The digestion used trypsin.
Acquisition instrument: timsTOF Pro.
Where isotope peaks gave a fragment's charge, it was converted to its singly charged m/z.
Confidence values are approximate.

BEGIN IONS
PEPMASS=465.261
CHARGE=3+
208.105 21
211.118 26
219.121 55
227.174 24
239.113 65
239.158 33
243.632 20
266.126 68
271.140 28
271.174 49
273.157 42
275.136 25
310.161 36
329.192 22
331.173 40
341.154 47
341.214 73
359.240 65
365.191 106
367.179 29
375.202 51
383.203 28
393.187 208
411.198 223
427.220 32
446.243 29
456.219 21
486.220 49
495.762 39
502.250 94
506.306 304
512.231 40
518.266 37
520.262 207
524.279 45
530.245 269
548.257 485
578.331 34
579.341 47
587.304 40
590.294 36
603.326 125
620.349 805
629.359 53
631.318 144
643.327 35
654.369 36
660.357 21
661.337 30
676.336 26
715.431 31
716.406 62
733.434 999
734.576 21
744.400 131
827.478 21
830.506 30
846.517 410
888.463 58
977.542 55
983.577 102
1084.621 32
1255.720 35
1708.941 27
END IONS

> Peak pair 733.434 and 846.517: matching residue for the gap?
The distance between the peaks is 113.083, which fits the residue mass of leucine or isoleucine (L/I), 113.084.

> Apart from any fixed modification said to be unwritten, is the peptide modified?
The answer is no.

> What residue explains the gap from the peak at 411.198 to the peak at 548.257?
Measured gap 137.059 versus residue mass 137.059: a match to histidine (H).

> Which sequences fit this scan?
1. HTATHILNFALR (confident, 99%)

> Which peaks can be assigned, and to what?
mz,ion
211.118,a2
227.174,internal-IL
239.113,b2
271.174,y2-NH3
331.173,b6 2+
359.240,y3
375.202,internal-LNF
383.203,a4
393.187,b4-H2O
411.198,b4
506.306,y4
518.266,b9 2+
520.262,a5
530.245,b5-H2O
548.257,b5
578.331,y10 2+
603.326,y5-NH3
620.349,y5
643.327,b6-H2O
661.337,b6
716.406,y6-NH3
733.434,y6
846.517,y7
888.463,b8
983.577,y8
1084.621,y9

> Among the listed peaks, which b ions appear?
b2, b4, b5, b6, b8 and b9.